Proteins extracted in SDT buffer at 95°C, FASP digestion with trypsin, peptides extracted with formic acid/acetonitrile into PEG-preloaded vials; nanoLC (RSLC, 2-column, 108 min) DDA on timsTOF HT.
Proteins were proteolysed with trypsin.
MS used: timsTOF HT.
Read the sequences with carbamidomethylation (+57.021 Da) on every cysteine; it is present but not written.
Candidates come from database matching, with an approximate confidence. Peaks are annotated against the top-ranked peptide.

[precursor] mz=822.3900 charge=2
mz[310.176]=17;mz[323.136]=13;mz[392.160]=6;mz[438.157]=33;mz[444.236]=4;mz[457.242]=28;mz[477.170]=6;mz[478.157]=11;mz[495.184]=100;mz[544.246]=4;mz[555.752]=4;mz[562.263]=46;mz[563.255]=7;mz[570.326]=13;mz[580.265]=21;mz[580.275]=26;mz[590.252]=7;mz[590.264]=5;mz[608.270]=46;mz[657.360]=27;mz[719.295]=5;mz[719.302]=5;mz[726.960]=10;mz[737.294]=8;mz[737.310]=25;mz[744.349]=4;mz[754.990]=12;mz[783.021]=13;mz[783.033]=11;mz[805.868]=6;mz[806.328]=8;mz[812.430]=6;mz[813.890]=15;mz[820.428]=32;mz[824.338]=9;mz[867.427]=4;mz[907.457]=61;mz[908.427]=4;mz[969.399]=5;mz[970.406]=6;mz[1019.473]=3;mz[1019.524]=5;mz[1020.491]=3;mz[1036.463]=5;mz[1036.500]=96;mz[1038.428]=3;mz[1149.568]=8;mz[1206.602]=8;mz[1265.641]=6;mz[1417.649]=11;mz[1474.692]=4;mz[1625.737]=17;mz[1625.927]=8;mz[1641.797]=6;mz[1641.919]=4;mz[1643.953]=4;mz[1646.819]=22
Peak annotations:
y2: 310.176
b3: 323.136
b4: 438.157
y3: 457.242
b5-H2O: 477.170
b5-NH3: 478.157
b5: 495.184
y4: 570.326
a6: 580.275
b6-H2O: 590.252
b6: 608.270
y5: 657.360
b7-H2O: 719.302
b7: 737.310
b8-H2O: 806.328
y6: 820.428
b8: 824.338
y7: 907.457
b9-H2O: 969.399
y8-NH3: 1019.473
y8: 1036.500
y9: 1149.568
y10: 1206.602
y12-H2O: 1417.649
Peptide matches:
#1 (pyro)-QPNDGIESYSLFYK - 0.99
Modified residues: cyclisation to pyroglutamate on the N-terminus; Elemental formula: C76H106N16O25; Theoretical neutral mass: 1642.7515 Da; Precursor mass error: +8.5 ppm; Explained intensity: 67%; Neutral mass: 1642.765 Da; Order not fixed by the main ion series: Q1-N3, Y13-K14